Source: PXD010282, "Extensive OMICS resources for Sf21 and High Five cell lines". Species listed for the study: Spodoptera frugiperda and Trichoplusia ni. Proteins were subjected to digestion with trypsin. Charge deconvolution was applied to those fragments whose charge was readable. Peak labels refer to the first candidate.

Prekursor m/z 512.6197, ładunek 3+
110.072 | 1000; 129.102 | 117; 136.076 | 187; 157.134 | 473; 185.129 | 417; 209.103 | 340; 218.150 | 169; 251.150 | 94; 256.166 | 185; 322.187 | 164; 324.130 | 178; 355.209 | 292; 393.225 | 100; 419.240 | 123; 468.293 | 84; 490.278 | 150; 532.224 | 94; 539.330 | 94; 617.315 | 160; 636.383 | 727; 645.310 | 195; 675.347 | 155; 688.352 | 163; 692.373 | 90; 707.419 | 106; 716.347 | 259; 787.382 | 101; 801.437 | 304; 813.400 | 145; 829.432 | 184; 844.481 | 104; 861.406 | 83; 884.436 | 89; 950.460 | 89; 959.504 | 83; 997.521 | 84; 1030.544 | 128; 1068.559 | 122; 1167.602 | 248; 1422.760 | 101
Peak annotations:
m/z 218.150: y2
m/z 355.209: y3
m/z 468.293: y4
m/z 539.330: y5
m/z 636.383: y6
m/z 707.419: y7
m/z 844.481: y8
m/z 959.504: y9
m/z 1030.544: y10
m/z 1167.602: y11
m/z 1422.760: y14
m/z 185.129: b2
m/z 256.166: b3
m/z 692.373: b7
m/z 829.432: b8
m/z 997.521: b10
m/z 1068.559: b11
m/z 129.102: y1-H2O
m/z 157.134: a2
m/z 801.437: a8
m/z 209.103: int HA
m/z 251.150: int IH
m/z 322.187: int AIH
m/z 324.130: int HAD
m/z 393.225: int AAIH
m/z 419.240: int PAIH
m/z 490.278: int PAIHA
m/z 110.072: imm(H)
Ranking:
#1 LAAIHADHAPAIHAK 99%
Modifications: none; Chemical formula: C69H110N22O18; Calculated mass: 1534.8368 Da; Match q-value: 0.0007; From protein: Spectrin alpha chain isoform X1 (LOC118262349, A0A9R0DVP7); Residues: 325-339; Residues whose order the peaks leave open: A14-K15